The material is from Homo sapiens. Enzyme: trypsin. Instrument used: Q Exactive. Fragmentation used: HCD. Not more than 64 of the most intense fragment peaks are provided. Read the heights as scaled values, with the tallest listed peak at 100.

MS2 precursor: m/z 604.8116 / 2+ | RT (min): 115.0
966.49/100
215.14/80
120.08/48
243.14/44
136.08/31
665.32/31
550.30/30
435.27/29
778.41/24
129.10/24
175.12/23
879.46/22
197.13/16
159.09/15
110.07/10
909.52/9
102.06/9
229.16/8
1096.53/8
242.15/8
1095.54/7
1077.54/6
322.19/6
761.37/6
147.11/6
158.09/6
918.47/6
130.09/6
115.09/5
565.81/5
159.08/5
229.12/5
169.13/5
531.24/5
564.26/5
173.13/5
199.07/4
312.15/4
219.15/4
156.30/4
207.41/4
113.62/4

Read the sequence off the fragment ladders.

The precursor m/z of 604.8116 at charge 2+ translates to a neutral mass of 1207.609 Da.

Starting from water plus a proton (19.018), the y series reads from the C-terminus:
y1 175.12: +156.10 = R
y2 322.19: +147.07 = F
y3 435.27: +113.08 = L/I
y4 550.30: +115.03 = D
y5 665.32: +115.02 = D
y6 778.41: +113.09 = L/I
y7 879.46: +101.05 = T
y8 966.49: +87.03 = S
y9 1095.54: +129.05 = E
From the last y ion to the whole peptide (MH+): 113.08 = L/I

Assigned peptide IESTLDDLFR, theoretical mass 1207.608 Da. Note that the steps do not separate L from I.

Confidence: confident, 99%
Peak identities: 966.49 y8 | 215.14 a2 | 120.08 Imm-F | 243.14 b2 | 665.32 y5 | 550.30 y4 | 435.27 y3 | 778.41 y6 | 175.12 y1 | 879.46 y7 | 102.06 Imm-E | 1095.54 y9 | 322.19 y2 | 158.09 y1-NH3 | 229.12 internal LD | 312.15 b3-H2O